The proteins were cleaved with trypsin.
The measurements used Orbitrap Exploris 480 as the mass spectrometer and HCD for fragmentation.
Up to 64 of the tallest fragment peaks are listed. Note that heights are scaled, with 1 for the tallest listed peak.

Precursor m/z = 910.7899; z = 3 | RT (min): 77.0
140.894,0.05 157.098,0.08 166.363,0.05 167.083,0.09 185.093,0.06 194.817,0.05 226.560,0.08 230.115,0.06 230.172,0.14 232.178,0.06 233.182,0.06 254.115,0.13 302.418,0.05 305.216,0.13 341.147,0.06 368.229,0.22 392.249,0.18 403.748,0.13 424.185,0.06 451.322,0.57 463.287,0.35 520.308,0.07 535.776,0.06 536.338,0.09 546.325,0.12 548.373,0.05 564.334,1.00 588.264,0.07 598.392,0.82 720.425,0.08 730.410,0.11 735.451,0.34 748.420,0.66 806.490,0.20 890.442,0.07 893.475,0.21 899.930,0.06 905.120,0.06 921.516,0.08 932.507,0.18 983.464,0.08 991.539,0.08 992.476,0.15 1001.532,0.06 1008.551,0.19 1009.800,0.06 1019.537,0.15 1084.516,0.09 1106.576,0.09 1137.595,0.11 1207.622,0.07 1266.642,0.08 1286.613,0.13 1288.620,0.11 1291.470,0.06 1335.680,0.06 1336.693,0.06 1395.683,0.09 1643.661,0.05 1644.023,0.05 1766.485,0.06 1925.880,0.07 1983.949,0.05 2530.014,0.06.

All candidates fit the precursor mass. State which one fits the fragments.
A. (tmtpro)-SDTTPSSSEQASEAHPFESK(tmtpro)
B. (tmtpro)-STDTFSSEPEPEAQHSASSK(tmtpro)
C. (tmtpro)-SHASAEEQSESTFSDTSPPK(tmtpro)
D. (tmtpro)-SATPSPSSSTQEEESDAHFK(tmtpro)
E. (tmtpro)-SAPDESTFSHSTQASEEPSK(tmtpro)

Answer: D, (tmtpro)-SATPSPSSSTQEEESDAHFK(tmtpro). Looking at matched b and y ions, we get 4 for A, 2 for B, 3 for C, 21 for D and 5 for E.

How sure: 99%
Peak labels:
ion	m/z
int PS-28	157.098
int PS-18	167.083
int PS	185.093
int TQ	230.115
intact tag	305.216
y3^2	368.229
b1	392.249
y4^2	403.748
y1	451.322
b2	463.287
a3	536.338
b3-18	546.325
b3	564.334
int PSSSTQ	588.264
y2	598.392
a5	720.425
b5-18	730.410
y3	735.451
b5	748.420
y4	806.490
y13^2	899.930
prec-17^3	905.120
y5	921.516
b7	932.507
y15-17^2	983.464
a8	991.539
b8-18	1001.532
y6	1008.551
b8	1019.537
b9	1106.576
y7	1137.595
b10	1207.622
y8	1266.642
b11	1335.680
b11 13C	1336.693
y9	1395.683